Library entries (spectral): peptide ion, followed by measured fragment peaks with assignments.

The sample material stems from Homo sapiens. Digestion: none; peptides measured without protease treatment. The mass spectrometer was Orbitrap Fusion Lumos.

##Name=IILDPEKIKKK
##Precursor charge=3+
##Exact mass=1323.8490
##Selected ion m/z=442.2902
mz, Int., label
120.0807, 49, 
129.1021, 239, y1-H2O
147.1126, 41, y1
173.1282, 30, 
199.1801, 254, a2
201.1229, 39, internal LD-CO
227.1023, 35, internal PE
227.1750, 83, b2
229.1181, 35, internal LD
267.1156, 23, 
312.9280, 29, 
329.9555, 51, 
342.1864, 32, 
347.9663, 25, 
355.1961, 28, internal PEK
372.8950, 51, 
390.9063, 24, 
426.2818, 59, 
457.2754, 38, 
511.3718, 32, 
513.3837, 29, 
517.8214, 25, 
539.3673, 95, 
602.2952, 33, 
608.4213, 35, 
644.4807, 56, y5
683.3715, 45, 
689.3282, 107, 
724.4706, 40, internal PEKIKK
786.3810, 176, 
852.5679, 169, y7-H2O
870.5767, 1000, y7
883.5477, 45, 
967.5918, 43, y8-H2O
985.6013, 218, y8
1080.6748, 43, y9-H2O
1098.6853, 526, y9
1211.7701, 280, y10
1306.7260, 40, 
1324.7368, 176, 
END
Probability correct: 0.99